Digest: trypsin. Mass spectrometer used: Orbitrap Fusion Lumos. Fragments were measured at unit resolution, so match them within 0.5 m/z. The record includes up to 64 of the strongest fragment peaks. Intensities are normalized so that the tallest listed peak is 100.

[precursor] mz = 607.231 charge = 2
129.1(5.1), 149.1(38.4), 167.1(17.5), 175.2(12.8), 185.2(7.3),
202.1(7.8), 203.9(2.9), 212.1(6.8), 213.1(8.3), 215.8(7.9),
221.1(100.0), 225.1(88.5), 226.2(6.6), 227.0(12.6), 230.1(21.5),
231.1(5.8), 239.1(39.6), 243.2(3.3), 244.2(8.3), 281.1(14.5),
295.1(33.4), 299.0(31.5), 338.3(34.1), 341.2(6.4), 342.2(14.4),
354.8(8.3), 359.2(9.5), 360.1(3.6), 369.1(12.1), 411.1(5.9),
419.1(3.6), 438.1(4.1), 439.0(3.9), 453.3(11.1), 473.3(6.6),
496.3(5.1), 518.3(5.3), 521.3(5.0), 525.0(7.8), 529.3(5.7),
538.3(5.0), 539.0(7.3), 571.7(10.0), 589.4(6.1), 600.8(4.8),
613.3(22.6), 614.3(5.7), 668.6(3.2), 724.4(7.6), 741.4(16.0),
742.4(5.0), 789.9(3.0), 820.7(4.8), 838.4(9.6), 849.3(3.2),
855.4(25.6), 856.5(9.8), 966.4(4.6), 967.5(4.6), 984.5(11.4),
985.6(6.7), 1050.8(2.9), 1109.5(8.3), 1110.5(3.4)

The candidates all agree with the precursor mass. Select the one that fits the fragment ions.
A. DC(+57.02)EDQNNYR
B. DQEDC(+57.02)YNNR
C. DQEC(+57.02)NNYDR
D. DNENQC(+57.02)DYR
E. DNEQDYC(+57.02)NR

D, i.e. DNENQC(+57.02)DYR.

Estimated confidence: secure
Assignments: 338.3 y2, 855.4 y6, 613.3 y4, 230.1 b2, 741.4 y5, 342.2 b3-NH3, 175.2 y1, 984.5 y7, 453.3 y3, 856.5 y6 13C, 838.4 y6-NH3, 359.2 b3, 213.1 b2-NH3, 202.1 a2, 724.4 y5-NH3, 212.1 b2-H2O, 985.6 y7 13C, 473.3 b4, 341.2 b3-H2O, 614.3 y4 13C, 742.4 y5 13C, 967.5 y7-NH3, 966.4 y7-H2O